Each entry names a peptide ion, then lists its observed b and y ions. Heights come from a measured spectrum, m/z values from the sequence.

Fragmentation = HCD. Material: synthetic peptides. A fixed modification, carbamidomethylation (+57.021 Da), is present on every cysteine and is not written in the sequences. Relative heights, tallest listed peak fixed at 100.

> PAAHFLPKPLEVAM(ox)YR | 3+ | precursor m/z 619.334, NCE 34
169.097 34 b2
175.119 16 y1
240.134 20 b3
262.634 5 b5^2
319.176 6 b6^2
338.182 7 y2
367.703 2 b7^2
377.193 42 b4
431.750 6 b8^2
480.277 10 b9^2
485.218 7 y3
497.755 42 y8^2
524.262 87 b5
536.819 4 b10^2
556.255 31 y4
561.802 4 y9^2
601.340 5 b11^2
610.329 19 y10^2
637.346 100 b6
650.874 2 b12^2
655.323 41 y5
666.871 8 y11^2
686.393 1 b13^2
734.398 6 b7
740.405 10 y12^2
784.366 70 y6
808.935 6 y13^2
844.453 7 y14^2
862.493 9 b8
879.972 4 y15^2
897.450 34 y7
994.503 70 y8
1122.598 5 y9
1219.650 17 y10
1332.734 3 y11
1479.803 1 y12

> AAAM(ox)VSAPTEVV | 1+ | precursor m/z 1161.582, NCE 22
346.197 1 y3
361.154 4 b4
447.245 1 y4
460.222 16 b5
544.298 100 y5
547.254 13 b6
615.335 30 y6
618.292 92 b7
702.367 18 y7
715.344 3 b8
801.435 5 y8
816.392 7 b9
945.435 31 b10
948.471 4 y9
1019.508 4 y10
1044.503 50 b11

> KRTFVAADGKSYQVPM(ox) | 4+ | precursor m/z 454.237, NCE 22
166.053 25 y1
263.106 100 y2
285.203 1 b2
316.698 5 b5^2
352.216 4 b6^2
358.873 1 b10^3
362.174 3 y3
387.735 4 b7^2
387.884 1 b11^3
442.238 2 b12^3
445.248 9 b8^2
473.759 1 b9^2
484.925 23 b13^3
517.947 20 b14^3
533.319 1 b4
537.806 2 b10^2
550.298 2 b15^3
581.322 1 b11^2
632.388 2 b5
662.854 1 b12^2
703.425 2 b6
726.883 40 b13^2
776.418 6 b14^2
889.489 1 b8

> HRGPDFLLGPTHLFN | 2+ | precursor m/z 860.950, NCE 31
294.167 20 b2
351.189 3 b3
497.267 3 b9^2
506.285 5 y9^2
530.272 20 y4
563.268 45 b5
596.317 15 b11^2
664.847 90 b12^2
710.337 5 b6
721.389 100 b13^2
728.373 10 y6
785.394 25 y7
792.420 5 y14^2
794.923 67 b14^2
823.421 15 b7
898.478 10 y8
936.505 43 b8
993.526 19 b9
1158.631 11 y10
1191.627 21 b11

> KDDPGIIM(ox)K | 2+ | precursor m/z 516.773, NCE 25
147.113 9 y1
244.129 7 b2
294.148 15 y2
359.156 71 b3
370.203 1 b7^2
407.232 11 y3
443.721 4 b8^2
577.338 2 y5
626.314 13 b6
674.391 100 y6
739.398 16 b7
789.417 18 y7
886.434 11 b8
904.444 32 y8

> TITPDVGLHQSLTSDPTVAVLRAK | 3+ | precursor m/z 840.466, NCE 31
147.113 9 y1
215.139 100 b2
316.187 36 b3
374.251 4 y3
477.808 52 y9^2
487.335 11 y4
535.322 4 y10^2
586.404 14 y5
657.441 38 y6
756.509 16 y7
831.920 14 b16^2
857.557 11 y8
861.979 13 y16^2
947.031 17 y18^2
954.609 77 y9
996.565 14 y19^2
1054.079 6 y20^2
1102.605 92 y21^2
1153.129 41 y22^2
1156.668 7 y11
1257.716 10 y12
1457.832 9 y14
1585.891 5 y15

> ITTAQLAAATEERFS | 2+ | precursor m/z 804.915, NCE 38
215.139 18 b2
253.118 5 y2
316.187 5 b3
387.224 7 b4
409.219 25 y3
515.282 11 b5
538.262 28 y4
667.305 10 y5
768.352 25 y6
839.389 41 y7
910.427 65 y8
981.464 100 y9
1094.548 55 y10
1222.606 23 y11
1293.643 15 y12
1394.691 12 y13

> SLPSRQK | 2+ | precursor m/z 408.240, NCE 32
147.113 2 y1
201.123 12 b2
275.171 1 y2
308.182 89 y5^2
364.724 2 y6^2
431.272 2 y3
518.305 16 y4
541.309 1 b5
615.357 100 y5

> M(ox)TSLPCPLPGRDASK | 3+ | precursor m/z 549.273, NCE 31
147.113 15 y1
234.145 2 y2
249.090 23 b2
305.182 4 y3
336.122 4 b3
365.696 13 y7^2
420.209 1 y4
422.238 1 y8^2
449.206 6 b4
470.764 13 y9^2
546.259 2 b5
550.779 16 y10^2
599.306 100 y11^2
633.331 2 y6
655.848 13 y12^2
699.364 18 y13^2
706.290 10 b6
730.384 73 y7
749.888 5 y14^2
843.468 2 y8
940.521 42 y9
1070.501 1 b10
1100.552 3 y10
1197.604 5 y11

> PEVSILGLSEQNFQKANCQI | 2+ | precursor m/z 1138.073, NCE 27
227.103 58 b2
260.160 15 y2
326.171 100 b3
413.203 55 b4
420.191 58 y3
526.287 28 b5
534.234 27 y4
605.271 15 y5
639.371 93 b6
690.322 17 y11^2
696.393 15 b7
733.366 91 y6
809.477 52 b8
861.425 16 y7
896.509 15 b9
928.481 17 b17^2
1008.493 69 y8
1008.496 69 b18^2
1072.526 68 b19^2
1122.536 26 y9
1250.595 21 y10
1466.669 91 y12
1636.775 20 y14

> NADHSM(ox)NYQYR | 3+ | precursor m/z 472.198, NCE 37
175.119 63 y1
186.087 7 b2
338.182 89 y2
438.173 7 b4
466.241 100 y3
525.205 7 b5
557.740 5 y8^2
615.254 4 y9^2
629.304 28 y4
672.241 5 b6
743.347 26 y5
786.284 5 b7
890.383 4 y6
977.415 6 y7